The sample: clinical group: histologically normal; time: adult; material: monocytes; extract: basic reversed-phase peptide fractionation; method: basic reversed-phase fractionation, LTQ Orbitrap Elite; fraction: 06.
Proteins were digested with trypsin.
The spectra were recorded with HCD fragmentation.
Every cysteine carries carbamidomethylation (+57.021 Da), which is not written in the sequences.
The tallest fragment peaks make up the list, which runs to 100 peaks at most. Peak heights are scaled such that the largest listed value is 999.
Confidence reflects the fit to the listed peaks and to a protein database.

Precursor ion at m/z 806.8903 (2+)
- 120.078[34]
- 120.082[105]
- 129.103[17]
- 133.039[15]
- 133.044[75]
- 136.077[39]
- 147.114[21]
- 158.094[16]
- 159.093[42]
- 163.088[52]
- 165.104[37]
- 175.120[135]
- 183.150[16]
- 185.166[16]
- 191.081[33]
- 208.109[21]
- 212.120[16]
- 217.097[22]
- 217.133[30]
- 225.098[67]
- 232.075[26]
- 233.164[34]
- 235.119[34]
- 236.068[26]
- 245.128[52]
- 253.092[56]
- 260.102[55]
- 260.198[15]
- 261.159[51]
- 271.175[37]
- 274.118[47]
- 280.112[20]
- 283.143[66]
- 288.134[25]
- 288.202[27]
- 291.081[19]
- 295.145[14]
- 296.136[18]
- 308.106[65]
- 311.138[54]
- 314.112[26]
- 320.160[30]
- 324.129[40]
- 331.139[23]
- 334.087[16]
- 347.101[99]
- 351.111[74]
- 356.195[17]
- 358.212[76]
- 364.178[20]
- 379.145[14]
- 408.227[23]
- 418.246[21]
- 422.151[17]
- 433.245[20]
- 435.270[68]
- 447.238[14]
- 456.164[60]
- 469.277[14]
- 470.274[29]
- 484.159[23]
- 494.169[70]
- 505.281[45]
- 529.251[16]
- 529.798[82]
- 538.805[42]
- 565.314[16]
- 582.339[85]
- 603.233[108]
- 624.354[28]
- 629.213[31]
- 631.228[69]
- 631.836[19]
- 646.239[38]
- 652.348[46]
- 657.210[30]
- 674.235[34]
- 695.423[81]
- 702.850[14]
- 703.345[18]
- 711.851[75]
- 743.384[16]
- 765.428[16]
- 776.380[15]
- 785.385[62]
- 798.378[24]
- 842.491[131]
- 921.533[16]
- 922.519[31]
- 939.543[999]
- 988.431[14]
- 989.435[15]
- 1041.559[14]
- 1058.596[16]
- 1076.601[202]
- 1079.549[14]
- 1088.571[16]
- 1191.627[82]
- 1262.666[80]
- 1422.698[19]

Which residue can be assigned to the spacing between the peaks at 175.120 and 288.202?
A difference of 113.082 is observed; it matches leucine or isoleucine (L/I), residue mass 113.084.

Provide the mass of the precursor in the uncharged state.
Computed: 1611.766 Da. Method: (m/z − 1.00728) × 2.

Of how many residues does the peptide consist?
12 amino acid residues.

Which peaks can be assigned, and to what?
175.12,y1+ +R
288.20,y2+ +I
435.27,y3+ +F
582.34,y4+ +F
695.42,y5+ +L
842.49,y6+ +F
939.54,y7+ +P
470.27,y7++
1076.60,y8+ +H
538.81,y8++
1191.63,y9+ +D
1262.67,y10+ +A
631.84,y10++
1422.70,y11+ +C
711.85,y11++
191.08,b1+ +(carb)-F
351.11,b2+ +C
422.15,b3+ +A
674.24,b5+ +DH
158.09,y1-NH3+
271.18,y2-NH3+
418.25,y3-NH3+
565.31,y4-NH3+
922.52,y7-NH3+
702.85,y11-H2O++
703.35,y11-NH3++
163.09,a1+
646.24,a5+
798.38,p-NH3++
217.13,int. PF-CO
225.10,int. DH-CO
232.08,int. CA
233.16,int. FL-CO
235.12,int. HP
245.13,int. PF
253.09,int. DH
261.16,int. FL
295.15,int. FF
324.13,int. ADH
347.10,int. CAD
358.21,int. PFL
408.23,int. FLF
484.16,int. CADH
505.28,int. PFLF
652.35,int. PFLFF
765.43,int. PFLFFI
120.08,immonium F
133.04,immonium C(cam)

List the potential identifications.
(carb)-FCADHPFLFFIR
Probability: 0.99

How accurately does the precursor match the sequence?
The expected m/z is 806.8901, making the error +0.2 ppm.

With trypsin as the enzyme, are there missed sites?
Zero.